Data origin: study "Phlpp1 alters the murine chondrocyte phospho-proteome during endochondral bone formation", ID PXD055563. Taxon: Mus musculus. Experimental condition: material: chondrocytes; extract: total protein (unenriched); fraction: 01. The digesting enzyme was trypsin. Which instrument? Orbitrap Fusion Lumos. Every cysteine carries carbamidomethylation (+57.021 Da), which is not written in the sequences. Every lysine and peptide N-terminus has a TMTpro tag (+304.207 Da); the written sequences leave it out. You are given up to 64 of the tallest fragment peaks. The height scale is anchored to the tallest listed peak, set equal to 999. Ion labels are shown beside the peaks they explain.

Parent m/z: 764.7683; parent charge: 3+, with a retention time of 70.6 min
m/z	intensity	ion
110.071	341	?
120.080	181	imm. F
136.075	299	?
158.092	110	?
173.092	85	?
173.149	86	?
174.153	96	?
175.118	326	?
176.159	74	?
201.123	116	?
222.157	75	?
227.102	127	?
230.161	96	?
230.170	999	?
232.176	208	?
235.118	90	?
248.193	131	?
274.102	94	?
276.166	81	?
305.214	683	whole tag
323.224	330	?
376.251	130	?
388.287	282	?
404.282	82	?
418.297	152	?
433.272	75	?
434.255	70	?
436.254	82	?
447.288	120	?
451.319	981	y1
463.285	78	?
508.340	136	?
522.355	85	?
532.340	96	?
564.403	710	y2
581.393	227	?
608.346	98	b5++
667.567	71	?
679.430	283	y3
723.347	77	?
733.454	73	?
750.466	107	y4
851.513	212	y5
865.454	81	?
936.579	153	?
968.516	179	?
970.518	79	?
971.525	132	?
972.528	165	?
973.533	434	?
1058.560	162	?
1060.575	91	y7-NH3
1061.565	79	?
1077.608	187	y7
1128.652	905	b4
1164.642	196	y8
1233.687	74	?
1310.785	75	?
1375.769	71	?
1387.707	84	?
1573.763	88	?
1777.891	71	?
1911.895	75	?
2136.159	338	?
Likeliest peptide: KEFDSPETADLK
Est. probability: 0.98
Formula: C84[13C]21H169N17[15N]6O32
Calculated monoisotopic mass: 2291.2831 Da
Precursor error: +0.0 ppm
Explained intensity: 37%
Backbone bonds with an ion: 7 of 11
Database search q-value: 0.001